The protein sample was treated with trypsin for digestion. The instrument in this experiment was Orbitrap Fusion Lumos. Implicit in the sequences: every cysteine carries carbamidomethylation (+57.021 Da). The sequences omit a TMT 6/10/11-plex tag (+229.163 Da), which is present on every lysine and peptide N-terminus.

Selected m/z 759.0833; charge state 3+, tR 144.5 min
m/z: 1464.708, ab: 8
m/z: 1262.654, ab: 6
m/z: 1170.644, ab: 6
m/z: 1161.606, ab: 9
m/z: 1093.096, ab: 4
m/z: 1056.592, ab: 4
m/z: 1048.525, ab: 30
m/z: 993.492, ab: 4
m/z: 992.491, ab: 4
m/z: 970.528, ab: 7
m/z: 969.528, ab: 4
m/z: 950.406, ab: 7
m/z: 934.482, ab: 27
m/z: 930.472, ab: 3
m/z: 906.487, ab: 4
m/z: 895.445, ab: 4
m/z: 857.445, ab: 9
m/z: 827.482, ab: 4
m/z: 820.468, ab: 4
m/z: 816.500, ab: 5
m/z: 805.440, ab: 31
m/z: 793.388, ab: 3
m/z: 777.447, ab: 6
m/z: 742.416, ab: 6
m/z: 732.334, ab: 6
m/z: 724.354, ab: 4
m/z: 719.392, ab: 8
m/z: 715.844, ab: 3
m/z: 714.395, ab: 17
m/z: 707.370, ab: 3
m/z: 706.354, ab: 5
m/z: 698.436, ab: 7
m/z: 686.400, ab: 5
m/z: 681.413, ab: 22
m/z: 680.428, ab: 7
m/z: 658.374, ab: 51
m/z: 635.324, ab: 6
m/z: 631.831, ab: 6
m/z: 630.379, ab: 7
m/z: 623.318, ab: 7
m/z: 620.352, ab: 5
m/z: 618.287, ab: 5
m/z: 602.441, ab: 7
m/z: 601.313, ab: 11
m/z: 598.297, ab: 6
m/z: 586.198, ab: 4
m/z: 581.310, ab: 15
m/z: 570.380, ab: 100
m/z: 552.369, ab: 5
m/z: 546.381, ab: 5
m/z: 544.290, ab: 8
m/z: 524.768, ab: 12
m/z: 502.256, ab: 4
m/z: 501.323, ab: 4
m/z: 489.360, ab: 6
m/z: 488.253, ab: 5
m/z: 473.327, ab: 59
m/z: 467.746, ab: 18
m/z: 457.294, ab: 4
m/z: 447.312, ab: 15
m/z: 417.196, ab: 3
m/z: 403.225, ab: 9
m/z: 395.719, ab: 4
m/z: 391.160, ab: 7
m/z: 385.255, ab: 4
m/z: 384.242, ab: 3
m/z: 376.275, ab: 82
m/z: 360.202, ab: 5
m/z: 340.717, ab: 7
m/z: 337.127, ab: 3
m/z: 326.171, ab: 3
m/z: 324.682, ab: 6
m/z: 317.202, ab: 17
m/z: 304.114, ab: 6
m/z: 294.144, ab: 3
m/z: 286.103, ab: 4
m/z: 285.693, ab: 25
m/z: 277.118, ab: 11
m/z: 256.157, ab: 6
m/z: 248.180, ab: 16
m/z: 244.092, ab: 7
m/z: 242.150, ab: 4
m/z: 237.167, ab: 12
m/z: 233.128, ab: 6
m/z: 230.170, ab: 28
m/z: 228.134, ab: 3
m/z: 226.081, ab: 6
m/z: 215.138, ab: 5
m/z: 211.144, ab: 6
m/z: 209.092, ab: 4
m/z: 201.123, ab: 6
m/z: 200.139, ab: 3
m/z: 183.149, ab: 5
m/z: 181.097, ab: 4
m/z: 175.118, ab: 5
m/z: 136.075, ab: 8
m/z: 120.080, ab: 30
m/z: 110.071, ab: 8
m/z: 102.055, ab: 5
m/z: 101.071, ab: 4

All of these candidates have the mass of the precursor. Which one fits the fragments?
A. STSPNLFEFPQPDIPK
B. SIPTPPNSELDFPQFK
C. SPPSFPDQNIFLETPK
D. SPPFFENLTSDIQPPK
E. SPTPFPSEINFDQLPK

D, that is, SPPFFENLTSDIQPPK. Tally of matched b and y ions: 4 for A, 2 for B, 5 for C, 14 for D and 4 for E.

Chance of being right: 0.99
Fragment annotation: 376.28 y1, 473.33 y2, 237.17 y2++, 570.38 y3, 285.69 y3++, 698.44 y4, 317.20 b1, 658.37 b4, 805.44 b5, 934.48 b6, 1048.53 b7, 1161.61 b8, 1262.65 b9, 1464.71 b11, 552.37 y3-H2O, 680.43 y4-H2O, 681.41 y4-NH3, 630.38 a4, 777.45 a5, 906.49 a6, 200.14 int NL-CO, 215.14 int LT, 226.08 int EN-H2O, 228.13 int NL, 242.15 int IQ, 244.09 int EN, 277.12 int FE, 286.10 int TSD-H2O, 304.11 int TSD, 391.16 int FEN, 417.20 int LTSD, 618.29 int PPFFE, 732.33 int PPFFEN, 101.07 Imm-Q, 102.06 Imm-E, 120.08 Imm-F, 230.17 cleaved tag